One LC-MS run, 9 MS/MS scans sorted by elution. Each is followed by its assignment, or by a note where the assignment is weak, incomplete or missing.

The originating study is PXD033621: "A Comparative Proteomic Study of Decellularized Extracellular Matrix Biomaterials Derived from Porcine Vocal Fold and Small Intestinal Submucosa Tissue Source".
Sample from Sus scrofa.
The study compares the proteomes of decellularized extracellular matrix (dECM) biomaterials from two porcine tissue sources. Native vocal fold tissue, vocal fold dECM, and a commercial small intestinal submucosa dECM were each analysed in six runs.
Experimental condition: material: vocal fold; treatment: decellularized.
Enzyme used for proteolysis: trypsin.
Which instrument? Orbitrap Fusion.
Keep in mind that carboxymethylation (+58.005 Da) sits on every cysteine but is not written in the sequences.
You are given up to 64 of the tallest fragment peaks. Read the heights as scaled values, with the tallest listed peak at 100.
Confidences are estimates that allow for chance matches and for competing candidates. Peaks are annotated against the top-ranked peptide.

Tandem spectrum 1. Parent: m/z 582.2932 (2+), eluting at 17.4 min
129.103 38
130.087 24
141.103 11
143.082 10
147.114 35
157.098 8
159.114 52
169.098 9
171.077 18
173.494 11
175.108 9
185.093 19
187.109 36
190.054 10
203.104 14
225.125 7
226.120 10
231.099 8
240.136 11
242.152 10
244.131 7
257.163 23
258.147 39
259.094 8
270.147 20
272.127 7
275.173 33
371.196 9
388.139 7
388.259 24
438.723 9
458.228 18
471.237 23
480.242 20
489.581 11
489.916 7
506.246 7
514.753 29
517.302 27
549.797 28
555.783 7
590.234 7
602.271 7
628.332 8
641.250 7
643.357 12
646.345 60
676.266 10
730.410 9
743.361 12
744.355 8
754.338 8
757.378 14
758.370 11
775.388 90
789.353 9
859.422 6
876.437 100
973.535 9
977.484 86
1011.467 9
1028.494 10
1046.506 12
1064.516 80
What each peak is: y1 at 147.114, y2 at 275.173, y3 at 388.259, y4 at 517.302, y5 at 646.345, y6 at 775.388, y7 at 876.437, y7^2 at 438.723, y8 at 977.484, y9 at 1064.516, b2 at 187.109, y1-H2O at 129.103, y1-NH3 at 130.087, y2-H2O at 257.163, y2-NH3 at 258.147, y5-H2O at 628.332, y6-H2O at 757.378, y8-H2O^2 at 480.242, y9-H2O at 1046.506, b2-H2O at 169.098, b3-H2O at 270.147, b4-H2O at 371.196, a2 at 159.114, int TT-CO at 175.108, int TT-H2O at 185.093, int TT at 203.104, int TE at 231.099, int LQ at 242.152, int EE at 259.094, int EEE at 388.139
Candidates:
1. VSTTEEELQK (high, 99%)

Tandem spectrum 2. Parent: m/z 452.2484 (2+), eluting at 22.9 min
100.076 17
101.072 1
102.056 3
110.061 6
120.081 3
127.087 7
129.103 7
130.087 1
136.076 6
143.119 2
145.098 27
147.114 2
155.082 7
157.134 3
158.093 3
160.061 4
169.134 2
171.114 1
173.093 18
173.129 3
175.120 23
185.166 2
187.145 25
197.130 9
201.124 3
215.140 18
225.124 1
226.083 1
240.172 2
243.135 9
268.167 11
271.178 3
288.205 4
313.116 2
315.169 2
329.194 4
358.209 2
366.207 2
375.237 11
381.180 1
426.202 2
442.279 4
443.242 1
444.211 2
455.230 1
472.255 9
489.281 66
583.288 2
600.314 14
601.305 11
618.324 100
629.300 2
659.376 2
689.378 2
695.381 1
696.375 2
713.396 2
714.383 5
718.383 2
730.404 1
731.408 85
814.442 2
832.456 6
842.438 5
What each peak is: y1 at 175.120, y2 at 288.205, y3 at 375.237, y4 at 489.281, y5 at 618.324, y6 at 731.408, y6^2 at 366.207, y7 at 832.456, b2 at 173.093, y1-NH3 at 158.093, y2-NH3 at 271.178, y3-NH3 at 358.209, y4-NH3 at 472.255, y5-H2O at 600.314, y6-H2O at 713.396, y6-NH3 at 714.383, y7-H2O at 814.442, b2-H2O at 155.082, b3-H2O at 268.167, a2 at 145.098, prec-H2O^2 at 443.242, int SL-CO at 173.129, int TL-CO at 187.145, int TL-H2O at 197.130, int SL at 201.124, int TL at 215.140, int LE-H2O at 225.124, int LE at 243.135, int NSL at 315.169, int LENS at 444.211, imm. E at 102.056
Candidates:
1. ATLENSLR (high, 99%)

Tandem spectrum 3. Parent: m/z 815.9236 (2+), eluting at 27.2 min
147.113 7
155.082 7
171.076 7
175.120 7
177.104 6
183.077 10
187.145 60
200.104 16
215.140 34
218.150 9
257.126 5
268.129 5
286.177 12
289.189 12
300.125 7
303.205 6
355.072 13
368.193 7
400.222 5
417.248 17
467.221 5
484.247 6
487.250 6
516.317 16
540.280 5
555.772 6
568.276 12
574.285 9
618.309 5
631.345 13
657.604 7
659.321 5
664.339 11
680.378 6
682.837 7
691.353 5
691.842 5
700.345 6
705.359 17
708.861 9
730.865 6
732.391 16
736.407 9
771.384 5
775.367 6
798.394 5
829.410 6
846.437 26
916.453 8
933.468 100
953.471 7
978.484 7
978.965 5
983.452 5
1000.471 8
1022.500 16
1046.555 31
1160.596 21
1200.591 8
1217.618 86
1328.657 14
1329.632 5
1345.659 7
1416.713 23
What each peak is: y1 at 147.113, y2 at 218.150, y3 at 289.189, y4 at 417.248, y5 at 516.317, y6 at 631.345, y7 at 732.391, y8 at 846.437, y9 at 933.468, y10 at 1046.555, y11 at 1160.596, y12 at 1217.618, y14 at 1416.713, y14^2 at 708.861, b2 at 215.140, b3 at 286.177, y4-NH3 at 400.222, y8-NH3 at 829.410, y12-NH3 at 1200.591, y13-NH3 at 1328.657, y13-H2O^2 at 664.339, y14-NH3^2 at 700.345, b6-NH3 at 568.276, b7-H2O at 680.378, a2 at 187.145, int AQ at 200.104, int AQG at 257.126
Candidates:
1. TIAQGNLSNTDVQAAK (high, 99%)

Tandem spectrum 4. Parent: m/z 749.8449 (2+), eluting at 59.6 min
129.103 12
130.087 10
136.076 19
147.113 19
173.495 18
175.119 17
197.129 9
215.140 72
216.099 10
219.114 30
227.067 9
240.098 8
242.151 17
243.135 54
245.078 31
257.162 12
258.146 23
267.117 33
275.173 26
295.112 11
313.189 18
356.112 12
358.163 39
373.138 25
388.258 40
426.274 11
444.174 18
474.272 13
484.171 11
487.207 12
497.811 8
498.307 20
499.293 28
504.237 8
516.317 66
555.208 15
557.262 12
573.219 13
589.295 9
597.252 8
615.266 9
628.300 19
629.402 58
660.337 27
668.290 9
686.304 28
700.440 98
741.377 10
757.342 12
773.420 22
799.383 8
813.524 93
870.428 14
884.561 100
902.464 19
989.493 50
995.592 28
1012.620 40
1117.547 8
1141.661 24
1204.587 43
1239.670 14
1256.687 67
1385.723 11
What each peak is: y1 at 175.119, y4 at 474.272, y5 at 589.295, y6 at 660.337, y7 at 773.420, y8 at 902.464, y9 at 989.493, y10 at 1117.547, y11 at 1204.587, b2 at 295.112, a2 at 267.117, imm. Y at 136.076
Candidates:
1. YMSQSEIADAIDR (high, 99%)
Looks chimeric with: IEDEQALAIQLQK, charge 2, m/z 749.91; its peaks: y1 at 147.113, b2 at 243.135, y2 at 275.173, b3 at 358.163, y3 at 388.258, b4 at 487.207, y4 at 516.317, b5 at 615.266, y5 at 629.402, b6 at 686.304, y6 at 700.440, b7 at 799.383, y7 at 813.524, b8 at 870.428, y8 at 884.561, y9 at 1012.620, y10 at 1141.661, y11 at 1256.687

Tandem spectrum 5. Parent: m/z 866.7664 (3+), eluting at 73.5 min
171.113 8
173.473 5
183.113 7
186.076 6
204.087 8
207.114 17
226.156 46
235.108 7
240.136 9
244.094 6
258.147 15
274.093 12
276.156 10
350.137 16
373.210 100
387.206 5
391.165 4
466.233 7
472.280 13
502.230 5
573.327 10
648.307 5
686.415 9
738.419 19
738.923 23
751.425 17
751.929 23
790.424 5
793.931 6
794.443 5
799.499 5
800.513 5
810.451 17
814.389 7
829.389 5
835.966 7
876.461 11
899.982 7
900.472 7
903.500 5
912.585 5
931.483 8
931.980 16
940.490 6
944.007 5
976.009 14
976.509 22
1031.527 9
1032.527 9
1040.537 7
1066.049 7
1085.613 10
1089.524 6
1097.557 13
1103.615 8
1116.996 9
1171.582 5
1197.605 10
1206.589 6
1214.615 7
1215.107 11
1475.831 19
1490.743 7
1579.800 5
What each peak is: y2 at 276.156, y3 at 373.210, y4 at 472.280, y5 at 573.327, y6 at 686.415, y7 at 799.499, y8 at 912.585, y13 at 1475.831, y13^2 at 738.419, y15^2 at 876.461, y16^2 at 940.490, y17^2 at 976.009, y19^2 at 1097.557, y21^2 at 1214.615, b2 at 171.113, b3 at 258.147, b6 at 648.307, y14-H2O^2 at 793.931, y16-H2O^2 at 931.483, y16-NH3^2 at 931.980, y17-CH4SO^2 at 944.007, y18-NH3^2 at 1031.527, b3-H2O at 240.136, b4-H2O at 387.206, b5-H2O at 502.230, b8-H2O at 829.389, int SF-CO at 207.114, int PK at 226.156, int SF at 235.108, int DQ at 244.094, int SFD at 350.137, int FDQ at 391.165, y13^2 M+1 at 738.923, y17^2 M+1 at 976.509, y21^2 M+1 at 1215.107
Candidates:
1. GISFDQAQM[Oxidation]EPSQNHLLLTVPKE (high, 99%)

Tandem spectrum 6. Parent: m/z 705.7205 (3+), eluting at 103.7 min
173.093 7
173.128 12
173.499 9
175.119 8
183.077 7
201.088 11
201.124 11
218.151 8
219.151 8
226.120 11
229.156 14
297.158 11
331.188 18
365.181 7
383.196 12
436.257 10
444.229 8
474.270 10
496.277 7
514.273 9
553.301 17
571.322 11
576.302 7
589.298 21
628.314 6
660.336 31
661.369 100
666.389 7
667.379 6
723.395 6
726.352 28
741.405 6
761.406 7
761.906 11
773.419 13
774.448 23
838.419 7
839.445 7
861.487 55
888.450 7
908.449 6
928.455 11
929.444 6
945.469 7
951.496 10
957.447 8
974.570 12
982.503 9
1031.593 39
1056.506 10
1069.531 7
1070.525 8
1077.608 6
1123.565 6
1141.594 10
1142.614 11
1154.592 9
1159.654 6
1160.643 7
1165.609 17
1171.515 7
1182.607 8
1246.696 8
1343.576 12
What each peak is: y2 at 218.151, y4 at 436.257, y6 at 661.369, y6^2 at 331.188, y7 at 774.448, y8 at 861.487, y9 at 974.570, y10 at 1031.593, y11 at 1159.654, b2 at 201.088, b12 at 1141.594, y2-NH3 at 201.124, y11-H2O^2 at 571.322, b2-H2O at 183.077, b4-H2O at 383.196, b5-H2O at 496.277, b6-H2O at 553.301, b7-H2O at 666.389, a2 at 173.093, int PQ at 226.120, int PQA at 297.158, int PQAF at 444.229
Candidates:
1. EALSLGLGQSQGLSLPQAFAK (high, 99%)

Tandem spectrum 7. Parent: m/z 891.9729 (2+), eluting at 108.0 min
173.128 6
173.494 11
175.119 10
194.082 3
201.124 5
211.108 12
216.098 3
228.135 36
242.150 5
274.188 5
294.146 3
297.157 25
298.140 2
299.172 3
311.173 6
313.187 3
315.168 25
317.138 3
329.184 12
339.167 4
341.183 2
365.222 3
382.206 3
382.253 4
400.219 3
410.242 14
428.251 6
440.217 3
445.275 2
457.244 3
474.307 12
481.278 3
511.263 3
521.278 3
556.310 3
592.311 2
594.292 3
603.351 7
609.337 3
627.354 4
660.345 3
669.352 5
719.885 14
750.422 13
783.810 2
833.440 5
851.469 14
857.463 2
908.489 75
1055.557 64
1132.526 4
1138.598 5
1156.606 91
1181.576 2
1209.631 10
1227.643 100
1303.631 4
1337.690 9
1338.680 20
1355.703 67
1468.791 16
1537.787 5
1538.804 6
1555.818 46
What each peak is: y1 at 175.119, y2 at 274.188, y4 at 474.307, y5 at 603.351, y6 at 750.422, y7 at 851.469, y8 at 908.489, y9 at 1055.557, y10 at 1156.606, y11 at 1227.643, y12 at 1355.703, y13 at 1468.791, y14 at 1555.818, b2 at 228.135, b3 at 315.168, b4 at 428.251, b5 at 556.310, b6 at 627.354, y10-H2O at 1138.598, y11-H2O at 1209.631, y12-H2O at 1337.690, y12-NH3 at 1338.680, y12-H2O^2 at 669.352, y14-H2O at 1537.787, y14-NH3 at 1538.804, b2-NH3 at 211.108, b3-H2O at 297.157, b3-NH3 at 298.140, b4-H2O at 410.242, b6-H2O at 609.337, b8-H2O at 857.463, int SL-CO at 173.128, int SL at 201.124, int QS at 216.098, int LQ at 242.150, int QSL-H2O at 311.173, int LQA at 313.187, int QSL at 329.184, int SLQA at 400.219, int QSLQ at 457.244
Candidates:
1. VQSLQATFGTFESIVR (high, 99%)

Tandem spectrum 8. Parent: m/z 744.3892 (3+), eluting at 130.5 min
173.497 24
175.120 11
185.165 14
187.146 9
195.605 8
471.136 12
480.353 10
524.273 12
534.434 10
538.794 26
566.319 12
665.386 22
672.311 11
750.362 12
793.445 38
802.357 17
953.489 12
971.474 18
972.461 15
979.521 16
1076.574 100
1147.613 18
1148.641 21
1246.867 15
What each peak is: y1 at 175.120, y4 at 566.319, y5 at 665.386, y6 at 793.445, y7 at 979.521, y8 at 1076.574, y8^2 at 538.794, y9 at 1147.613, b7 at 672.311, b10 at 971.474, a2 at 185.165
Candidates:
1. IVEGSDAEIGLAPWQVMIFR (fairly high, 90%)

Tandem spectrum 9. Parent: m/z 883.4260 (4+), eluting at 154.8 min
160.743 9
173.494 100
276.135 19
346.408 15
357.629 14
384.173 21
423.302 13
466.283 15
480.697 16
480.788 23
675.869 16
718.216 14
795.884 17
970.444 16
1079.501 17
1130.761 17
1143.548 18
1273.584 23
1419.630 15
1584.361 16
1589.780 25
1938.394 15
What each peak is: y10 at 1143.548, y12 at 1419.630, y14 at 1589.780, b2 at 276.135, b10 at 1079.501
Candidates:
1. FQSSAVM[Oxidation]ALQEASEAYLVGLFEDTNLCAIHAK (low, 60%)